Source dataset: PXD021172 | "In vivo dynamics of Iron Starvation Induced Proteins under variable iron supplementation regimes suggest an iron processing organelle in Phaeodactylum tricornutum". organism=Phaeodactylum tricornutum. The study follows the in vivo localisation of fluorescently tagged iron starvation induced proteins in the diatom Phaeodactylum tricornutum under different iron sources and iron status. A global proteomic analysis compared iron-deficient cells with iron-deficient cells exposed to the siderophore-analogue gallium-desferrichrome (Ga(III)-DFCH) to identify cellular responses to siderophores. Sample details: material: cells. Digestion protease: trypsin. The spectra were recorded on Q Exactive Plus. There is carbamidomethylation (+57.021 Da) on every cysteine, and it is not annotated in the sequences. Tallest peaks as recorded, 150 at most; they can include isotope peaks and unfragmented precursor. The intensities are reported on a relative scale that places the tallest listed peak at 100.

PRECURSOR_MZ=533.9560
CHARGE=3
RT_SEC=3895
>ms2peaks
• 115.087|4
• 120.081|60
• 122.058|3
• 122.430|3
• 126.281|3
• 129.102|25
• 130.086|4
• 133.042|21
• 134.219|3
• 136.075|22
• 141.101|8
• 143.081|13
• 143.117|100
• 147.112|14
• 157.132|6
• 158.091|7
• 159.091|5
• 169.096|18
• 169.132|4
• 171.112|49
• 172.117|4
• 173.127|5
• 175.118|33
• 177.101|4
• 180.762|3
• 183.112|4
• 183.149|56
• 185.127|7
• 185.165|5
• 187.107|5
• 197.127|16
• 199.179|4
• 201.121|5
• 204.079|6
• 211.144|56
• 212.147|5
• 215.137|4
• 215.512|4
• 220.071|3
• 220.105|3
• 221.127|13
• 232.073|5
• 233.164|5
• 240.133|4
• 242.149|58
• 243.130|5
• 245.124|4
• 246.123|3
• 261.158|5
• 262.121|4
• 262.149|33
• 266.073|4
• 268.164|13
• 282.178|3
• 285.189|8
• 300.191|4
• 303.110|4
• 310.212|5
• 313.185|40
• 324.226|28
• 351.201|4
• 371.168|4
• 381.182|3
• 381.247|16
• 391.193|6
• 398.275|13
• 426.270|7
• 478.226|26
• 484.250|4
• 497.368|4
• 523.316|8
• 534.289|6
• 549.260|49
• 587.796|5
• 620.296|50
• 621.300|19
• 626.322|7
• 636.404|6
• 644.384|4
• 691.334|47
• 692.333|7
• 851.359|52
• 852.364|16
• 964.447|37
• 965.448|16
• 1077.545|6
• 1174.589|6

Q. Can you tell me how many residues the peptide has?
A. It has 16 residues.

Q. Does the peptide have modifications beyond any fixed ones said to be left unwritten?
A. Modifications to report: none.

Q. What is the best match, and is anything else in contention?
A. GLAAIPLLCAAASESR [99%]

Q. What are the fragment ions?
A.
int. AA-CO: 115.087
imm. C(cam): 133.042
int. AA: 143.081
a_2: 143.117
int. LA-CO: 157.132
y_1-NH3: 158.091
b_2: 171.112
b_2 isotope: 172.117
y_1: 175.118
int. IP-CO: 183.149
int. LA: 185.127
int. CA-CO: 204.079
int. IP: 211.144
int. IP isotope: 212.147
int. CA: 232.073
b_3: 242.149
y_2-NH3: 245.124
y_2: 262.149
int. AIP: 282.178
a_4: 285.189
int. CAA: 303.110
b_4: 313.185
int. IPL: 324.226
y_3: 391.193
a_5: 398.275
b_5: 426.270
y_4: 478.226
b_6: 523.316
y_5: 549.260
y_11++: 587.796
y_6: 620.296
y_6 isotope: 621.300
b_7: 636.404
y_7: 691.334
y_7 isotope: 692.333
y_8: 851.359
y_8 isotope: 852.364
y_9: 964.447
y_9 isotope: 965.448
y_11: 1174.589